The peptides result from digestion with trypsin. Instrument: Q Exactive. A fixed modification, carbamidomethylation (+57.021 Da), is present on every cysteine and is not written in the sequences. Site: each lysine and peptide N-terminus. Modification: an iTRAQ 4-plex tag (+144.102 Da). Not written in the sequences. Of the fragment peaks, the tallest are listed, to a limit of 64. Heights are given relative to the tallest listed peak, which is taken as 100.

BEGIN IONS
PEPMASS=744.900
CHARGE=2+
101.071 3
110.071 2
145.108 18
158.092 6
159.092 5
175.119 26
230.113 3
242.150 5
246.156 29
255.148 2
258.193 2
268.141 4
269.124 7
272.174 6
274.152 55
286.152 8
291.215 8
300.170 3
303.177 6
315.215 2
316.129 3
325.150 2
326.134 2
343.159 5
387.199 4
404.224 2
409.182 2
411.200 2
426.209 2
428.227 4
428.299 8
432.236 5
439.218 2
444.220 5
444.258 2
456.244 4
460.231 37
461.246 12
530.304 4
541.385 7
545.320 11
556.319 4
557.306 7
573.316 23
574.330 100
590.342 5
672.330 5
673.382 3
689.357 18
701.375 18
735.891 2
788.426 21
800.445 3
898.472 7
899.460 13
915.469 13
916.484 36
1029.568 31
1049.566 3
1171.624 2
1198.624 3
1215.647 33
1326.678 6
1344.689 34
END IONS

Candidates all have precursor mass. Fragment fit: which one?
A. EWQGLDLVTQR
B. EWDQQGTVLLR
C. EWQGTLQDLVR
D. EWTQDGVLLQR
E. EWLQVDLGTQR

Selected: E, EWLQVDLGTQR. Matched fragment ions of the b and y series: 7 for A, 5 for B, 5 for C, 6 for D and 16 for E.

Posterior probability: 99%
Peak labels: 574.330 (y_5), 274.152 (b_1), 460.231 (b_2), 916.484 (y_8), 1215.647 (y_10), 1029.568 (y_9), 246.156 (a_1), 175.119 (y_1), 573.316 (b_3), 788.426 (y_7), 701.375 (b_4), 145.108 (tag ion), 689.357 (y_6), 915.469 (b_6), 899.460 (y_8-NH3), 461.246 (y_4), 545.320 (a_3), 286.152 (y_2-NH3), 557.306 (y_5-NH3), 898.472 (y_8-H2O), 272.174 (int. WL-CO), 303.177 (y_2), 158.092 (y_1-NH3), 242.150 (int. LQ), 444.220 (y_4-NH3), 432.236 (a_2), 672.330 (y_6-NH3), 159.092 (immonium W), 343.159 (int. QVD), 387.199 (y_3-NH3), 428.227 (int. WLQ), 456.244 (int. LQVD), 556.319 (y_5-H2O), 800.445 (b_5), 1198.624 (y_10-NH3), 101.071 (immonium Q), 230.113 (int. TQ), 300.170 (int. WL), 673.382 (a_4), 735.891 (p-H2O++), 404.224 (y_3)